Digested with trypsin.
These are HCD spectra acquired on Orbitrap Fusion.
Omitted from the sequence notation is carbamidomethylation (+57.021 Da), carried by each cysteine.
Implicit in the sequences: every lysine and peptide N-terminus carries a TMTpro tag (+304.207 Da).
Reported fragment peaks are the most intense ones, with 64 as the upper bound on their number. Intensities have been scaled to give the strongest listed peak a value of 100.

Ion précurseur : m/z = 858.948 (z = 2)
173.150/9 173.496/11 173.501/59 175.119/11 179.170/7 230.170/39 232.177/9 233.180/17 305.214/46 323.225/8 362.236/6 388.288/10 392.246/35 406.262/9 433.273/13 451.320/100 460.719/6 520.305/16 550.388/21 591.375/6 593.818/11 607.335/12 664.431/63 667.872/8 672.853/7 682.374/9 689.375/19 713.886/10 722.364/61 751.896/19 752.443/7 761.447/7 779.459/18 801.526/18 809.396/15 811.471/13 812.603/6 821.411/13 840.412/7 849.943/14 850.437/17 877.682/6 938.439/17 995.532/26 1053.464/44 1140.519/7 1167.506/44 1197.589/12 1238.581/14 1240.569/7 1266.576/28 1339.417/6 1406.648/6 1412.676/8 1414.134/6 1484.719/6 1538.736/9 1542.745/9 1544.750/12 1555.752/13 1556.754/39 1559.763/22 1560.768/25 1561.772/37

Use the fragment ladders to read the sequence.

For precursor m/z 858.948 and charge 2+: neutral mass 1715.881 Da.

y series, reading in from the C-terminus, initial value water plus a proton (19.018):
y1 451.320: +432.302 = K(+304.21)
y2 550.388: +99.068 = V
y3 664.431: +114.043 = N
y4 779.459: +115.028 = D
y6 995.532: +216.073 = possibly D + T, or E + S
y8 1197.589: +202.057 = possibly D + S
Final y -> MH+: 519.30 = possibly N + T, or Q + S, after taking off the terminal +304.21

Here is the b series, read from the N-terminus and starting from a proton (1.007):
b1 392.246: +391.239 = S with the terminal +304.21
b2 520.305: +128.059 = Q
b3 607.335: +87.030 = S
b4 722.364: +115.029 = D
b5 809.396: +87.032 = S
b6 938.439: +129.043 = E
b7 1053.464: +115.025 = D
b8 1167.506: +114.042 = N
b9 1266.576: +99.070 = V
The whole peptide (MH+ - H2O) lies 432.30 above the last b ion, matching K(+304.21)

We match the spectrum to SQSDSEDNVK, calculated mass 1715.882 Da.

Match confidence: 0.99
Ion assignments: [(451.320, "y1"), (550.388, "y2"), (664.431, "y3"), (779.459, "y4"), (995.532, "y6"), (1197.589, "y8"), (392.246, "b1"), (520.305, "b2"), (607.335, "b3"), (722.364, "b4"), (809.396, "b5"), (938.439, "b6"), (1053.464, "b7"), (1167.506, "b8"), (1266.576, "b9"), (761.447, "y4-H2O"), (1238.581, "a9"), (849.943, "p-H2O²⁺"), (850.437, "p-NH3²⁺"), (305.214, "whole tag")]